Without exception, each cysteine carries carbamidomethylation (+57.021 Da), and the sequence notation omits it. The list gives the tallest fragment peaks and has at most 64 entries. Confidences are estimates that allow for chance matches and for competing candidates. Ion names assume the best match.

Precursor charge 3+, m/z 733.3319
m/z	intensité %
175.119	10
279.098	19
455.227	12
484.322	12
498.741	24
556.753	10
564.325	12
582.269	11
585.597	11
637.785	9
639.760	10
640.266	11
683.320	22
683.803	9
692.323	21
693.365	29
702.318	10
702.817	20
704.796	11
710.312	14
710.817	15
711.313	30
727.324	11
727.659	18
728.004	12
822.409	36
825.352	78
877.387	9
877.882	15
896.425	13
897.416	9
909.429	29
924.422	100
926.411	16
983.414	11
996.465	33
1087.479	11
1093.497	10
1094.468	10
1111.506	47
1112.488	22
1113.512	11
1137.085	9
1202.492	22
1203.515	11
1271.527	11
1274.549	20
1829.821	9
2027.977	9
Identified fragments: 564.325 y4; 693.365 y5 +E; 822.409 y6 +E; 909.429 y7 +S; 455.227 y7++; 996.465 y8 +S; 498.741 y8++; 1111.506 y9 +D; 1274.549 y10 +Y; 637.785 y10++; 877.387 y14++; 582.269 b5; 711.313 b6 +E; 825.352 b7 +N; 924.422 b8 +V; 1087.479 b9 +Y; 1202.492 b10 +D; 1093.497 y9-H2O; 1094.468 y9-NH3; 1271.527 b11-H2O; 896.425 a8; 727.324 precursor-H2O+++; 727.659 precursor-NH3+++; 279.098 int. YD; 877.882 y14++ M+1
Peptide candidates:
1. [Gln->pyro-Glu]-QAVYHENVYDSSEENFRK, 99%
Chemical formula: C96H136N26O34; Matched intensity: 67%; Bonds covered: 11 of 17; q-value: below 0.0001; Protein: NfrA (BATR1942_16965, A0ABM5M2L0); Position in protein: 179-196; Residues the ladder does not order: Q1-Y4, N15-K18

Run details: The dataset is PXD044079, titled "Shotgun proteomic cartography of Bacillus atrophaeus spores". Source organism: Bacillus atrophaeus ATCC 9372. Experimental condition: strain: ATCC 9372; material: spores; extract: SDS-PAGE single band, trypsin digest. Proteolytic enzyme: trypsin. Measured on Q Exactive HF.